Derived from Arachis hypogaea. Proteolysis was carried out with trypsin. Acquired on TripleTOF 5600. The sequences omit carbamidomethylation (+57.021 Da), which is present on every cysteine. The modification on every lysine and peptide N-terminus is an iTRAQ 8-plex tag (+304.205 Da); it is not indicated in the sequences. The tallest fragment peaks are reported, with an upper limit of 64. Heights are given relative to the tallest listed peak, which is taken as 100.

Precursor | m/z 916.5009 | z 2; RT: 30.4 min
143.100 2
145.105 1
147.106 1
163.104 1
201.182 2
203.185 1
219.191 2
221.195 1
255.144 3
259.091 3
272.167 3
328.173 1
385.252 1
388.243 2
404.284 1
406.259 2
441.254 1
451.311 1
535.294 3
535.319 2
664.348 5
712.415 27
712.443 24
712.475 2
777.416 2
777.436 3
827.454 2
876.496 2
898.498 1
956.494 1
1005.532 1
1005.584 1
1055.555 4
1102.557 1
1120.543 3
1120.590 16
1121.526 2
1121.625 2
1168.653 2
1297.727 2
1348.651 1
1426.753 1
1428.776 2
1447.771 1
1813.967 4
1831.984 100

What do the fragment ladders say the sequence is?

Since the precursor at m/z 916.5009 has charge 2+, its neutral mass is 1830.987 Da.

The y ions, taken from the C-terminus, build up from water plus a proton (19.018):
y2 272.167: +253.149 = a gap that may be P + R (this step gives no order)
y3 385.252: +113.085 = L/I
y? 712.415: +327.163 = a gap, not read here
y? 827.454: +115.039 = D
y? 956.494: +129.040 = E
y? 1055.555: +99.061 = V
y? 1168.653: +113.098 = L/I
y? 1426.753: +258.100 = possibly E + E
Final y -> MH+: 405.24 = T with the terminal +304.21

b series, reading in from the N-terminus, initial value a proton (1.007):
b1 406.259: +405.252 = T with the terminal +304.21
b2 535.294: +129.035 = E
b3 664.348: +129.054 = E
b4 777.436: +113.088 = L/I
b5 876.496: +99.060 = V
b6 1005.532: +129.036 = E
b? 1348.651: +343.119 = a gap, not read here

b 1348.651 plus y 712.415 differs from the neutral mass plus two protons by 228.06 = a gap, not read here
b 1348.651 plus y 385.252 differs from the neutral mass plus two protons by 99.10 = V

Together the steps give TEELVED(228.06 Da)VL(253.149 Da), with each open stretch written as its mass. Each L may be isoleucine.

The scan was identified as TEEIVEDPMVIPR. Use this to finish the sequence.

228.06 Da is PM, whose residues add up to 228.093.
253.149 Da is PR, whose residues add up to 253.154.
The whole peptide comes to 1830.970 Da, against 1830.987 measured.

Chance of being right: 0.99
Peak identities: 1831.984 -> p, 712.415 -> y6, 664.348 -> b3, 1055.555 -> y9, 272.167 -> y2, 535.294 -> b2, 777.436 -> b4, 255.144 -> y2-NH3, 827.454 -> y7, 876.496 -> b5, 406.259 -> b1, 1168.653 -> y10, 1426.753 -> y12, 1102.557 -> b7-H2O, 441.254 -> int PMVI, 385.252 -> y3, 956.494 -> y8, 1348.651 -> b9, 1005.532 -> b6